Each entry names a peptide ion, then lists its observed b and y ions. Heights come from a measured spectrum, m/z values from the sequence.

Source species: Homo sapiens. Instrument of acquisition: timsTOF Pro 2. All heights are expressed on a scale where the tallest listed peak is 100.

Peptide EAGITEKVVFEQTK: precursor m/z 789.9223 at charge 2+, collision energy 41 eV
248.160|43% = y2
258.108|54% = b3
371.193|51% = b4
376.219|64% = y3
472.240|41% = b5
505.262|81% = y4
601.283|39% = b6
652.330|79% = y5
729.378|44% = b7
751.398|100% = y6
828.446|18% = b8
850.467|72% = y7
927.515|10% = b9
978.562|29% = y8
1074.583|41% = b10
1107.604|49% = y9
1203.626|14% = b11
1208.652|42% = y10
1321.736|49% = y11
1331.684|28% = b12
1378.758|14% = y12
1432.732|31% = b13

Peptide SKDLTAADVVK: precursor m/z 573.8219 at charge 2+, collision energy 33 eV
331.161|98% = b3
345.250|48% = y3
531.314|72% = y5
602.351|94% = y6
703.398|57% = y7
802.394|31% = b8
816.483|48% = y8
901.463|82% = b9
931.509|100% = y9

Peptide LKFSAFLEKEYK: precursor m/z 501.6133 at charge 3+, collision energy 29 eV
478.758|42% = y7^2
514.277|33% = y8^2
567.314|49% = y4
597.332|8% = b10^2
631.327|93% = y10^2
695.374|85% = y11^2
696.356|100% = y5
809.440|96% = y6
1064.614|9% = b9
1114.578|52% = y9

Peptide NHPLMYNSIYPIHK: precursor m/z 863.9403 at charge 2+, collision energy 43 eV
252.109|88% = b2
462.246|68% = b4
494.309|68% = y4
593.286|51% = b5
657.372|44% = y5
870.393|100% = b7
971.531|54% = y8
1070.509|67% = b9
1134.594|56% = y9
1233.572|78% = b10
1265.635|44% = y10
1475.771|65% = y12

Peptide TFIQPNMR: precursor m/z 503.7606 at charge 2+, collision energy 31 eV
249.123|69% = b2
362.207|11% = b3
517.255|67% = y4
645.314|100% = y5
758.398|71% = y6

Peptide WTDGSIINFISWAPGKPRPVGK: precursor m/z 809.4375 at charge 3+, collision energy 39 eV
403.161|60% = b3
468.293|78% = y9^2
547.215|51% = b5
596.851|48% = y11^2
640.367|69% = y12^2
653.409|53% = y6
660.299|60% = b6
696.909|100% = y13^2
770.443|94% = y14^2
773.383|55% = b7
827.465|59% = y15^2
884.007|70% = y16^2
887.452|62% = b16^2
935.578|42% = y9
940.549|44% = y17^2
984.065|94% = y18^2
1006.616|54% = y10
1012.576|93% = y19^2
1034.494|59% = b9
1070.089|94% = y20^2
1112.089|61% = b20^2
1120.613|70% = y21^2
1147.578|28% = b10
1279.727|40% = y12
1420.690|61% = b12

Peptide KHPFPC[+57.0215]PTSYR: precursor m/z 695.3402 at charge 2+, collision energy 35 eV
266.161|83% = b2
526.262|53% = y4
880.398|63% = y7
1027.467|64% = y8
1124.519|100% = y9
1261.578|12% = y10

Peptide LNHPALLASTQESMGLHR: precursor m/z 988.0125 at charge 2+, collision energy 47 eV
365.193|100% = b3
482.283|92% = y4
533.283|50% = b5
830.488|51% = b8
1216.574|9% = y11
1442.742|8% = y13

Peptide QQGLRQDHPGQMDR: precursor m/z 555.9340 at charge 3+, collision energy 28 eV
352.163|100% = y6^2
482.241|97% = b8^2
549.245|36% = y4
606.266|69% = y5
620.286|69% = y10^2
703.319|38% = y6
705.339|36% = y12^2
746.341|49% = b13^2
769.368|62% = y13^2
826.417|38% = b7
840.378|24% = y7
963.476|47% = b8